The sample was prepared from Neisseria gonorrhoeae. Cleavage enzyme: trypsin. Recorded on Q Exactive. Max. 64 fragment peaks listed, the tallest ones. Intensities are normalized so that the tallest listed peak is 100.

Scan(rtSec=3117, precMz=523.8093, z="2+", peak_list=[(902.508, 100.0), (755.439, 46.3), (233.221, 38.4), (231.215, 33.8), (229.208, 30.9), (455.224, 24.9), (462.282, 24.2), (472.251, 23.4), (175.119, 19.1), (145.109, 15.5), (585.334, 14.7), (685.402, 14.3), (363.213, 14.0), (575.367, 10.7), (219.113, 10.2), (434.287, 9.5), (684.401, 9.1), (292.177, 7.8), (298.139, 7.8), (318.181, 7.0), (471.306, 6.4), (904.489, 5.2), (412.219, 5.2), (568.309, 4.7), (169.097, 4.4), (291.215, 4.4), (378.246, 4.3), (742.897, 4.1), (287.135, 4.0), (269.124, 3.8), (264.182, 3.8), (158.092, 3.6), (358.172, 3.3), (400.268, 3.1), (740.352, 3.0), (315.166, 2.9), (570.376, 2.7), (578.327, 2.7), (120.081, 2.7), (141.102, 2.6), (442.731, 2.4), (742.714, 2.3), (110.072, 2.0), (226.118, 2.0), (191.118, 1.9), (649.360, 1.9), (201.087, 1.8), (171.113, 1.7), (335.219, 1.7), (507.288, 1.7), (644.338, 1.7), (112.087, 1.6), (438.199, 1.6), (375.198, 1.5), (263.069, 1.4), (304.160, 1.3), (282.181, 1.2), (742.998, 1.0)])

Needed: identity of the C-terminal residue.
It is arginine (R).

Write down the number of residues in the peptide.
Residues: 8.

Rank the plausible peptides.
1. (+144.10)-FAVLPAER | 99%

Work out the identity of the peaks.
- y_7, 755.439
- y_4-NH3, 455.224
- b_3, 462.282
- y_4, 472.251
- y_1, 175.119
- whole tag, 145.109
- y_5, 585.334
- b_2, 363.213
- b_4, 575.367
- a_3, 434.287
- y_6, 684.401
- b_1, 292.177
- internal PAE, 298.139
- y_5-NH3, 568.309
- internal PA, 169.097
- y_2-NH3, 287.135
- a_1, 264.182
- y_1-NH3, 158.092
- y_3-NH3, 358.172
- imm F, 120.081
- internal PA-CO, 141.102
- internal AE, 201.087
- internal AV, 171.113
- a_2, 335.219
- imm R-NH3, 112.087
- y_3, 375.198
- y_2, 304.160
- internal LPA, 282.181